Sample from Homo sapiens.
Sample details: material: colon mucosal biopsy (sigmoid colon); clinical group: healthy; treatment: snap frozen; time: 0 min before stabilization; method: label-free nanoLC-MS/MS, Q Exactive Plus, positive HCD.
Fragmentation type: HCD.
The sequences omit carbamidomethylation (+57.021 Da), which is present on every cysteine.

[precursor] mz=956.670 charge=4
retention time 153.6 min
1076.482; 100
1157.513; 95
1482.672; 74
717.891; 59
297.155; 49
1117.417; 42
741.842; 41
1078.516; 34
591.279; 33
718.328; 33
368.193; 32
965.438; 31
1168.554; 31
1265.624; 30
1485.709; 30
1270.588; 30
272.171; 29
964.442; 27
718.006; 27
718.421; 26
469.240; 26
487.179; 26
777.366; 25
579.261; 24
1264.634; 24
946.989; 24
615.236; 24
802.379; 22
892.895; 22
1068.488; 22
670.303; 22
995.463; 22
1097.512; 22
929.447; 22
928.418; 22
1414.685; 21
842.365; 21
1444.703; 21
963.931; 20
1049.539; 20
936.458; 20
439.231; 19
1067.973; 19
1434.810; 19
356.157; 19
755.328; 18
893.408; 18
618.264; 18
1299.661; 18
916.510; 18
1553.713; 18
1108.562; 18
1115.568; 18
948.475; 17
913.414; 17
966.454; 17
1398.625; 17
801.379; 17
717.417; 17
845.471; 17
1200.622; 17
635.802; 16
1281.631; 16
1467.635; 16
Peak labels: y21^2 at 1076.48 | y11 at 1157.51 | y14 at 1482.67 | int. PQA at 297.16 | b11 at 1117.42 | y14^2 at 741.84 | int. PQAA at 368.19 | y12 at 1270.59 | b5 at 487.18 | y15^2 at 777.37 | y11^2 at 579.26 | b7 at 615.24 | y17^2 at 892.90 | y18^2 at 928.42 | y8 at 842.37 | y19^2 at 963.93 | int. PQAAA at 439.23 | y21-NH3^2 at 1067.97 | y7 at 755.33 | y6 at 618.26 | y15 at 1553.71 | y35^4 at 913.41 | y12^2 at 635.80
What it could be: {"GDQDAGACEVNPLACLPQAAACAPDLPAFSHGGFSHN with an M+1 precursor": "75%", "GDQDAGACEVN(deam)PLACLPQAAACAPDLPAFSHGGFSHN": "10%"}
Source protein: Amine oxidase [copper-containing] 3 (AOC3, Q16853) | Protein's organism: Homo sapiens